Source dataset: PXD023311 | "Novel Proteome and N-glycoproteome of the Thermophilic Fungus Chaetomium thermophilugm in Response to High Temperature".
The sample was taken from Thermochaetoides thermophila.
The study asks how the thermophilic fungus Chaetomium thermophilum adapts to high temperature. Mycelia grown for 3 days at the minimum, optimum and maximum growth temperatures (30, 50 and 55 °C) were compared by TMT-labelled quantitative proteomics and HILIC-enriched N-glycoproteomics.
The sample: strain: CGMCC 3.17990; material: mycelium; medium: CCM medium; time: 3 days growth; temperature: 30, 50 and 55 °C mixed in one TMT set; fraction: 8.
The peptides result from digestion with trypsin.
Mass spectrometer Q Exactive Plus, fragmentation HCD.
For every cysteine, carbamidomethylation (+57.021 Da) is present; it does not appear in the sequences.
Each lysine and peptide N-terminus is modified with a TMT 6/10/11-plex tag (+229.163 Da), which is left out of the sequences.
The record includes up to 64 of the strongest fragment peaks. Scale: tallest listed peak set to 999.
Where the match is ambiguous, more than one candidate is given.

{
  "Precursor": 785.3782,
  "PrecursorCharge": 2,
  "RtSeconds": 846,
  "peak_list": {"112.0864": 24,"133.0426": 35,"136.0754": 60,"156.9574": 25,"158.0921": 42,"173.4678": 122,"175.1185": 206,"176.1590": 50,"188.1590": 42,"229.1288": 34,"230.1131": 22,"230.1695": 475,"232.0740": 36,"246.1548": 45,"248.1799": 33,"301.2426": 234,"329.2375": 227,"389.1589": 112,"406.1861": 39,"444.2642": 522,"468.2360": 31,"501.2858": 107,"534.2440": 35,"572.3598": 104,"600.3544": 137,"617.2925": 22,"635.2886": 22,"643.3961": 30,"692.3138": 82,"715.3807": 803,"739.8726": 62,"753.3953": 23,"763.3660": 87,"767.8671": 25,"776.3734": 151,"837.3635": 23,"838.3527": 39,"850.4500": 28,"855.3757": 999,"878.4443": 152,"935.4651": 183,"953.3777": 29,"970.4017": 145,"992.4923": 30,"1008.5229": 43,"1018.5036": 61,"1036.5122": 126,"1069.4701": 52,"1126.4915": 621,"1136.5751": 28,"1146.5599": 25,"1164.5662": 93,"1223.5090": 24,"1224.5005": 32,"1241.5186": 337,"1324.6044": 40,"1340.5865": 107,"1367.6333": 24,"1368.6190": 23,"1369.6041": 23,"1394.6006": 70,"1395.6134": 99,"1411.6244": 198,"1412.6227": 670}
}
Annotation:
  112.09 R-NH3 immonium
  133.04 C(cam) immonium
  136.08 Y immonium
  158.09 y1-NH3
  175.12 y1
  229.13 y2-NH3
  230.11 internal TQ
  230.17 cleaved tag
  232.07 internal CA
  246.15 y2
  301.24 a1
  329.24 b1
  389.16 y3-NH3
  406.19 y3
  444.26 b2
  501.29 b3
  534.24 y4
  572.36 a4
  600.35 b4
  635.29 y5
  692.31 y6
  715.38 b5
  776.37 precursor-H2O++
  837.36 y7-H2O
  838.35 y7-NH3
  850.45 a6
  855.38 y7
  878.44 b6
  935.47 b7
  953.38 y8-NH3
  970.40 y8
  1008.52 a8
  1018.50 b8-H2O
  1036.51 b8
  1069.47 y9
  1126.49 y10
  1136.58 a9
  1146.56 b9-H2O
  1164.57 b9
  1223.51 y11-H2O
  1224.50 y11-NH3
  1241.52 y11
  1324.60 b10
Peptide candidates:
  VDGVDYGTQCAR, 0.99
Modifications: only the fixed ones
Error: -2.4 ppm
Share of listed intensity explained: 79%
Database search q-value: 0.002
Source protein: lytic cellulose monooxygenase (C4-dehydrogenating) (CTHT_0022130, G0S408)
Location: 28-39
Cleavage: one end was not made by the enzyme
Stretches of unproven order: none